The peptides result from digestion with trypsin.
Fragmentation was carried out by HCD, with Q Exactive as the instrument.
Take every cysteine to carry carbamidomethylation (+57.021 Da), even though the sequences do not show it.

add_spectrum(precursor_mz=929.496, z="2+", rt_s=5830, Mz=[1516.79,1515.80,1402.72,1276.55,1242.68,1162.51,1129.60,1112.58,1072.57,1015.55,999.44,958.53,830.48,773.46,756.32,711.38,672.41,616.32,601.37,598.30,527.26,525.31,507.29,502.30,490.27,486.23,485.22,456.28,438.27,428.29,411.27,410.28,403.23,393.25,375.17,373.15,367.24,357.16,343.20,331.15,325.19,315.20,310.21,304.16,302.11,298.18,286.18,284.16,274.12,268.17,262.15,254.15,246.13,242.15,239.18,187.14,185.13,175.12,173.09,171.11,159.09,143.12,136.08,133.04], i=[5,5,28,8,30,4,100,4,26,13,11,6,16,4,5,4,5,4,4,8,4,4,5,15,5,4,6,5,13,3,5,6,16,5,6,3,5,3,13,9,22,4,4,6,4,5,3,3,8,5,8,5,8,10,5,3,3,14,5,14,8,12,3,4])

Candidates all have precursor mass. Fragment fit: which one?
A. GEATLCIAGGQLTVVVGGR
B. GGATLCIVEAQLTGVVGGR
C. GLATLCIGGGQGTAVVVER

Pick C, GLATLCIGGGQGTAVVVER. Ion types: b and y; matched: 1 for A, 1 for B and 20 for C.

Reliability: 99%
Fragment matches: 133.04 -> imm(C(cam)), 143.12 -> a2, 171.11 -> b2, 173.09 -> int AT, 175.12 -> y1, 185.13 -> int LA, 242.15 -> b3, 246.13 -> int LC-CO, 268.17 -> int LAT-H2O, 274.12 -> int LC, 286.18 -> int LAT, 304.16 -> y2, 315.20 -> a4, 325.19 -> b4-H2O, 331.15 -> int CIG, 343.20 -> b4, 357.16 -> int TLC-H2O, 375.17 -> int TLC, 403.23 -> y3, 428.29 -> a5, 438.27 -> b5-H2O, 456.28 -> b5, 502.30 -> y4, 598.30 -> b6-H2O, 601.37 -> y5, 616.32 -> b6, 672.41 -> y6, 711.38 -> b7-H2O, 773.46 -> y7, 830.48 -> y8, 958.53 -> y9, 1015.55 -> y10, 1072.57 -> y11, 1112.58 -> y12-NH3, 1129.60 -> y12, 1242.68 -> y13, 1402.72 -> y14, 1515.80 -> y15, 1516.79 -> y15 M+1